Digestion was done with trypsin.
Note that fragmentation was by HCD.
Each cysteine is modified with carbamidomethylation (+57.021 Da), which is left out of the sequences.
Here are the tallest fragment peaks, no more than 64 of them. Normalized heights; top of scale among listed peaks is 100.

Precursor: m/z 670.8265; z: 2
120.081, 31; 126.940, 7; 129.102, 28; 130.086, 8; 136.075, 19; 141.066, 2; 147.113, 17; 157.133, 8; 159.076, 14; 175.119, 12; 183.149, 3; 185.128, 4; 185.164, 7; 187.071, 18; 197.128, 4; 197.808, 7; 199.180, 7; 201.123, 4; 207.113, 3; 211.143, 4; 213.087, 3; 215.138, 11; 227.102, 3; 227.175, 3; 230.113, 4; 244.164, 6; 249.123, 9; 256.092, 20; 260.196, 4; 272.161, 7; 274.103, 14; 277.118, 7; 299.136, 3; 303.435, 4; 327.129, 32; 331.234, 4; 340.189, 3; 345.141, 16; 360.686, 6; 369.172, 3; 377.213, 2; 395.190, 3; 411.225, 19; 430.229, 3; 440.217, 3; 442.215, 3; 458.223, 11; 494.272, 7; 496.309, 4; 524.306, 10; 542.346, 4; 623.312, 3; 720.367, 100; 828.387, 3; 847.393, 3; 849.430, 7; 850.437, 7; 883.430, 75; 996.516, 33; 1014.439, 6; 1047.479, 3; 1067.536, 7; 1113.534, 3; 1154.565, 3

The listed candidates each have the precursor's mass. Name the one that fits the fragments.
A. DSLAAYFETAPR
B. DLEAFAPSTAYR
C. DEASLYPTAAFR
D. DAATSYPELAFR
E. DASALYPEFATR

It's E: DASALYPEFATR.

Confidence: 99%
Annotation: 120.08 (imm. F); 136.08 (imm. Y); 157.13 (int AL-CO); 159.08 (a2); 175.12 (y1); 185.13 (int AL); 187.07 (b2); 227.10 (int PE); 230.11 (int ASA); 249.12 (int EF-CO); 256.09 (b3-H2O); 272.16 (int SAL); 274.10 (b3); 277.12 (int EF); 327.13 (b4-H2O); 345.14 (b4); 360.69 (y6^2); 430.23 (a5); 440.22 (b5-H2O); 442.22 (y7^2); 458.22 (b5); 494.27 (y4); 623.31 (y5); 720.37 (y6); 847.39 (b8); 883.43 (y7); 996.52 (y8); 1047.48 (b10-H2O); 1067.54 (y9); 1154.57 (y10)